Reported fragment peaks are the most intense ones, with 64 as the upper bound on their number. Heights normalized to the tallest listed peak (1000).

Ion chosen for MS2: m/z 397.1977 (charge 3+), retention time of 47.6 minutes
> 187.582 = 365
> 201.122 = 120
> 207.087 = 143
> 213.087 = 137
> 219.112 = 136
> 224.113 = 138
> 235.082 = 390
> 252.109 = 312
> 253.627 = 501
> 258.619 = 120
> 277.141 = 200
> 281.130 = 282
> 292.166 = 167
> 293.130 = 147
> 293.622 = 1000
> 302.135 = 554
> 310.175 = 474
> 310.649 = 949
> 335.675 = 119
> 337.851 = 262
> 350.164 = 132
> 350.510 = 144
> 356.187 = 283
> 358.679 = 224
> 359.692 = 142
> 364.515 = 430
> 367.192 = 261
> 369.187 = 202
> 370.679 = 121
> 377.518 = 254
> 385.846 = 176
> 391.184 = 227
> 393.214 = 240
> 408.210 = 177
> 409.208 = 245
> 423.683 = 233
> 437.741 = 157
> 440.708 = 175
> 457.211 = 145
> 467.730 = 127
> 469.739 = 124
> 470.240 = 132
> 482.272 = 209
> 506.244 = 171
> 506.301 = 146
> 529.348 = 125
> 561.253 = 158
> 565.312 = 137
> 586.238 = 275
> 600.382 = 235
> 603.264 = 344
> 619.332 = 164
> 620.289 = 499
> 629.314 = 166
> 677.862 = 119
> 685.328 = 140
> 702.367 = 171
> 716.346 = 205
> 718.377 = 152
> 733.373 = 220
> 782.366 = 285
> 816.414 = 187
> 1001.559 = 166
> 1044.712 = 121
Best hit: NHRPDIM(ox)YK
Confidence: 0.99
Also possible: nothing close
Modifications: oxidation on M7
Elemental formula: C51H80N16O15S
Precursor error: +0.2 ppm
Backbone bonds with an ion: 6 of 8
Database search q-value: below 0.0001
Protein match: Aspartate--tRNA(Asp/Asn) ligase (aspS, Q8KCT7)
Residues: 503-511
Order not fixed by the main ion series: N1-H2, Y8-K9
Interpreted peaks:
224.113,a2
235.082,b2-NH3
252.109,b2
277.141,y4-NH3++
292.166,y2-H2O
302.135,b5-NH3++
310.175,y2
310.649,b5++
358.679,b6-NH3++
367.192,b6++
369.187,int. RPD
391.184,b3-NH3
393.214,y3-CH4SO
408.210,b3
437.741,y7-CH4SO++
440.708,b7++
457.211,y3
469.739,y7++
470.240,y7++ 13C
482.272,int. RPDI
506.244,int. HRPD
603.264,b5-NH3
620.289,b5
685.328,y5
716.346,b6-NH3
718.377,y6-CH4SO
733.373,b6
816.414,b7-CH4SO

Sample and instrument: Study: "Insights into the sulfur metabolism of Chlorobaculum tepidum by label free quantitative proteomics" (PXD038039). The sample material stems from Chlorobaculum tepidum TLS. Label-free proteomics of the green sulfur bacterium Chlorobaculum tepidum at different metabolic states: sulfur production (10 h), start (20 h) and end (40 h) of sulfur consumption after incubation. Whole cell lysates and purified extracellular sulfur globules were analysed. The sample: material: whole cell lysate; time: 20 hours post incubation. The proteins underwent trypsin digestion. Fragmentation was done with HCD.